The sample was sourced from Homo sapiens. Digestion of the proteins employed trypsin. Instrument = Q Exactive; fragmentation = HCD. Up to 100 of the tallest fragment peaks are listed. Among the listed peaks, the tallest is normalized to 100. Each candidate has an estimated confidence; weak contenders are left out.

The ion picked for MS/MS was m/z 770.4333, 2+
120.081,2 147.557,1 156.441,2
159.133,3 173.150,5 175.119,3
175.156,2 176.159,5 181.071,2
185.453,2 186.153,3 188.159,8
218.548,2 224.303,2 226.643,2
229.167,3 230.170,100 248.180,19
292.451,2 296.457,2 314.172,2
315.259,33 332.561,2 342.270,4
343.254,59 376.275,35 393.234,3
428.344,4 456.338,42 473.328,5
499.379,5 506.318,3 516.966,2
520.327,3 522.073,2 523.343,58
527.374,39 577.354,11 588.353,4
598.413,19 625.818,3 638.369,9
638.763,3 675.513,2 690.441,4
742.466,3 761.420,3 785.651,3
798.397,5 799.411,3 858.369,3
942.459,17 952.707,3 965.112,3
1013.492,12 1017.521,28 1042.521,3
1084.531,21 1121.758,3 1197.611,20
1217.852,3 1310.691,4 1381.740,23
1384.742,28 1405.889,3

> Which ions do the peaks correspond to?
376.275: y1 +K[+229.1629]
523.343: y2 +F
638.369: y3 +D
798.397: y4 +C[+57.0215]
942.459: y6 +GS
1013.492: y7 +A
1084.531: y8 +A
1197.611: y9 +L
343.254: b1 +[+229.1629]-L
456.338: b2 +L
527.374: b3 +A
598.413: b4 +A
742.466: b6 +GS
1017.521: b8 +C[+57.0215]D
506.318: y2-NH3
315.259: a1
428.344: a2
499.379: a3
761.420: parent-H2O(2+)
120.081: imm(F)
230.170: tag ion

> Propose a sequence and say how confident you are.
1. [+229.1629]-LLAAGSC[+57.0215]DFK[+229.1629] | high

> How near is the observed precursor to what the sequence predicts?
Theoretical m/z = 770.4339, thus error = -0.8 ppm.

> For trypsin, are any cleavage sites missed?
No, none.

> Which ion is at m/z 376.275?
m/z 376.275 represents y1, namely the last residue (K), charge 1+.

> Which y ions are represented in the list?
y1, y2, y3, y4, y6, y7, y8 and y9.